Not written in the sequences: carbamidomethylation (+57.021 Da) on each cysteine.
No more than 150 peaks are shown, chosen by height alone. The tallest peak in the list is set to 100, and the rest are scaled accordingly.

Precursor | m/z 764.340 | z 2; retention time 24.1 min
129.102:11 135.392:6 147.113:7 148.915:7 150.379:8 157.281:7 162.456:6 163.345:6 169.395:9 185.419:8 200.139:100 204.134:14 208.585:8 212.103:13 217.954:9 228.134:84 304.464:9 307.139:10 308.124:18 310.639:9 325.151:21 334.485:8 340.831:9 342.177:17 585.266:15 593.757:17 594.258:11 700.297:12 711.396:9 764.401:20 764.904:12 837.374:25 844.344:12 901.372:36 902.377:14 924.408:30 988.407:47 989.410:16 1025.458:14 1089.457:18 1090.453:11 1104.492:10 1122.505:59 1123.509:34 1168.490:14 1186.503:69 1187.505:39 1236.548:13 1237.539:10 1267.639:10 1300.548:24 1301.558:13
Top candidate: NINPTSGGSDSM[+15.9949]FGK
Chance of being right: 0.99
Calculated monoisotopic mass: 1526.6671 Da
Bond coverage: 10 of 14
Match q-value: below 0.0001
Species: Flavobacterium johnsoniae
Order not shown by the fragments: N1-I2, G8-S9, S11-F13
Matched peaks: y1-H2O 129.102; y1 147.113; a2 200.139; y2 204.134; internal NP 212.103; b2 228.134; b3-NH3 325.151; b3 342.177; y5 585.266; y12^2+ 593.757; y12^2+ M+1 594.258; y6 700.297; y9-CH4SO 837.374; y8 844.344; y9 901.372; y9 M+1 902.377; y10-CH4SO 924.408; y10 988.407; y10 M+1 989.410; y11-CH4SO 1025.458; y11 1089.457; y11 M+1 1090.453; y12-CH4SO 1122.505; y12-CH4SO M+1 1123.509; y12-H2O 1168.490; y12 1186.503; y12 M+1 1187.505; y13-CH4SO 1236.548; y13 1300.548; y13 M+1 1301.558

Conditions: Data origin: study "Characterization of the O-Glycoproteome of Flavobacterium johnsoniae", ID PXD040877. The biological source of the sample is Flavobacterium johnsoniae UW101. Sample details: strain: UW101; extract: SDS-PAGE gel bands, trypsin digest. For digestion, trypsin was used. Acquired on Orbitrap Fusion Lumos.